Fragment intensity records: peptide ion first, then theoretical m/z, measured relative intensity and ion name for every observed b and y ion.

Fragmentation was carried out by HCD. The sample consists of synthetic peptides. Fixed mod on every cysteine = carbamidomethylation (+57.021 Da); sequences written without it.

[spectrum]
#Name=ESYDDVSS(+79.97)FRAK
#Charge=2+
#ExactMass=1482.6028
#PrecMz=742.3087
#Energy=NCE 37
147.113	68 (y(1))
217.082	100 (b(2))
218.150	25 (y(2))
374.251	48 (y(3))
521.319	88 (y(4))
688.318	18 (y(5))
775.350	23 (y(6))

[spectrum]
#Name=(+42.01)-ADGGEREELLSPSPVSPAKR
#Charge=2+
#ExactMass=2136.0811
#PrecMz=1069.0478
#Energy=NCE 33
175.119	43 (y(1))
286.103	2 (b(3))
303.214	2 (y(2))
343.125	2 (b(4))
471.304	8 (y(4))
472.167	2 (b(5))
558.336	4 (y(5))
600.281	1 (b(11) 2+)
628.269	4 (b(6))
754.457	5 (y(7))
757.311	3 (b(7))
833.468	11 (y(15) 2+)
841.489	1 (y(8))
886.354	7 (b(8))
938.542	13 (y(9))
955.010	100 (y(18) 2+)
999.438	3 (b(9))
1012.524	2 (y(19) 2+)
1025.574	12 (y(10))
1112.522	5 (b(10))
1138.658	6 (y(11))
1199.554	4 (b(11))
1251.742	6 (y(12))
1380.785	2 (y(13))
1383.639	3 (b(13))
1509.827	3 (y(14))
1579.760	2 (b(15))
1666.792	2 (b(16))
1962.977	3 (b(19))

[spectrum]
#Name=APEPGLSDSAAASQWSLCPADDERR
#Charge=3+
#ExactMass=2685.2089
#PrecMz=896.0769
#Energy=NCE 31
166.114	4 (y(2) 2+)
169.097	48 (b(2))
175.119	15 (y(1))
230.635	10 (y(3) 2+)
288.148	11 (y(4) 2+)
298.140	30 (b(3))
331.220	12 (y(2))
381.180	1 (y(6) 2+)
429.707	8 (y(7) 2+)
452.214	4 (b(5))
460.263	18 (y(3))
509.722	5 (y(8) 2+)
565.298	4 (b(6))
566.264	3 (y(9) 2+)
575.290	19 (y(4))
609.780	5 (y(10) 2+)
690.317	1 (y(5))
702.820	4 (y(11) 2+)
766.849	3 (y(12) 2+)
767.357	3 (b(8))
810.365	11 (y(13) 2+)
845.884	12 (y(14) 2+)
858.406	5 (y(7))
881.402	19 (y(15) 2+)
916.921	16 (y(16) 2+)
960.437	60 (y(17) 2+)
1017.950	25 (y(18) 2+)
1018.437	27 (y(8))
1061.466	64 (y(19) 2+)
1118.008	15 (y(20) 2+)
1146.519	30 (y(21) 2+)
1195.046	100 (y(22) 2+)
1259.567	12 (y(23) 2+)
1308.093	1 (y(24) 2+)

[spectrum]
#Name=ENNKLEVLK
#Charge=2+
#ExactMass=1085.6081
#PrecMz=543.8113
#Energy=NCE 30
147.113	100 (y(1))
244.093	15 (b(2))
260.197	63 (y(2))
358.136	4 (b(3))
359.265	26 (y(3))
364.682	1 (b(6) 2+)
365.247	1 (y(6) 2+)
422.269	18 (y(7) 2+)
479.290	36 (y(8) 2+)
486.231	3 (b(4))
488.308	31 (y(4))
599.315	10 (b(5))
601.392	59 (y(5))
728.357	22 (b(6))
729.487	22 (y(6))
827.426	25 (b(7))
843.530	30 (y(7))
940.510	16 (b(8))

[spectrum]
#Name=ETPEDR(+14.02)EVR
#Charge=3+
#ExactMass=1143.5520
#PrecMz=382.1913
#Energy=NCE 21
231.098	2 (b(2))
274.187	3 (y(2))
287.177	2 (y(4) 2+)
344.690	7 (y(5) 2+)
409.212	9 (y(6) 2+)
457.738	100 (y(7) 2+)
508.262	2 (y(8) 2+)

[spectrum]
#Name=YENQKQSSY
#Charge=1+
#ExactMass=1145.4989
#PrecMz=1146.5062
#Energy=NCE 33
293.113	53 (b(2))
407.156	35 (b(3))
484.204	9 (y(4))
535.215	52 (b(4))
612.299	61 (y(5))
663.310	28 (b(5))
740.357	8 (y(6))
791.368	100 (b(6))
854.400	17 (y(7))
878.400	36 (b(7))
965.432	19 (b(8))

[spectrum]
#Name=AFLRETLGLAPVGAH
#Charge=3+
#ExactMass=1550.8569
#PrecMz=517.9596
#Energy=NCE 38
156.077	100 (y(1))
219.113	7 (b(2))
227.114	19 (y(2))
240.632	68 (y(5) 2+)
276.150	5 (y(6) 2+)
284.135	64 (y(3))
332.197	2 (b(3))
383.204	37 (y(4))
444.751	1 (b(8) 2+)
480.257	86 (y(5))
488.298	7 (b(4))
551.294	20 (y(6))
617.341	5 (b(5))
664.378	2 (y(7))
667.383	2 (y(13) 2+)
718.388	15 (b(6))
721.399	6 (y(8))
831.472	6 (b(7))
888.494	84 (b(8))
1001.578	19 (b(9))
1072.615	4 (b(10))

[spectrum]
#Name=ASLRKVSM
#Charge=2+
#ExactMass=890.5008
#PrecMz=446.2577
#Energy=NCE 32
150.058	90 (y(1))
159.076	18 (b(2))
237.090	100 (y(2))
328.216	38 (b(6) 2+)
336.159	2 (y(3))
367.223	9 (y(6) 2+)
371.732	29 (b(7) 2+)
410.739	38 (y(7) 2+)
428.262	22 (b(4))
464.254	7 (y(4))
556.357	79 (b(5))
620.355	15 (y(5))
655.425	57 (b(6))
733.439	25 (y(6))
742.457	15 (b(7))
820.471	22 (y(7))

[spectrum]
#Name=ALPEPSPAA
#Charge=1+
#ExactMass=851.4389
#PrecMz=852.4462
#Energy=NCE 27
258.145	36 (y(3))
282.181	2 (b(3))
345.177	3 (y(4))
442.230	95 (y(5))
508.277	1 (b(5))
571.272	2 (y(6))
595.309	9 (b(6))
668.325	100 (y(7))
763.398	4 (b(8))
781.409	3 (y(8))

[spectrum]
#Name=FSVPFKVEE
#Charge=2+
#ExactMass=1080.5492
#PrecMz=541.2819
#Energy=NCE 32
148.060	7 (y(1))
235.108	35 (b(2))
277.103	1 (y(2))
326.171	1 (y(5) 2+)
374.697	46 (y(6) 2+)
376.171	1 (y(3))
403.234	8 (b(7) 2+)
424.232	5 (y(7) 2+)
504.266	20 (y(4))
651.335	12 (y(5))
748.388	100 (y(6))
805.461	2 (b(7))
847.456	10 (y(7))
934.503	7 (b(8))

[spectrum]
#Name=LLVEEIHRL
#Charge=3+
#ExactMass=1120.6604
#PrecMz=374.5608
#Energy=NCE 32
132.102	17 (y(1))
213.135	6 (y(3) 2+)
227.175	21 (b(2))
288.203	15 (y(2))
425.262	56 (y(3))
448.253	7 (y(7) 2+)
538.346	38 (y(4))
667.389	75 (y(5))
796.431	100 (y(6))
895.500	11 (y(7))

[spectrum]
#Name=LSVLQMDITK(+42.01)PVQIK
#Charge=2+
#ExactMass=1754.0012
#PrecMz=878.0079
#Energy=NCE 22
147.113	8 (y(1))
260.197	12 (y(2))
300.192	13 (b(3))
388.255	14 (y(3))
413.276	14 (b(4))
487.324	1 (y(4))
541.334	14 (b(5))
584.377	100 (y(5))
671.874	9 (y(11) 2+)
672.375	14 (b(6))
728.416	21 (y(12) 2+)
754.482	29 (y(6))
777.950	8 (y(13) 2+)
787.402	15 (b(7))
804.955	3 (b(14) 2+)
855.530	46 (y(7))
900.486	15 (b(8))
968.614	15 (y(8))
1001.534	11 (b(9))
1083.641	40 (y(9))
1171.639	29 (b(10))
1214.681	45 (y(10))
1342.740	29 (y(11))
1367.760	6 (b(12))
1455.824	5 (y(12))
1495.819	6 (b(13))
1608.903	4 (b(14))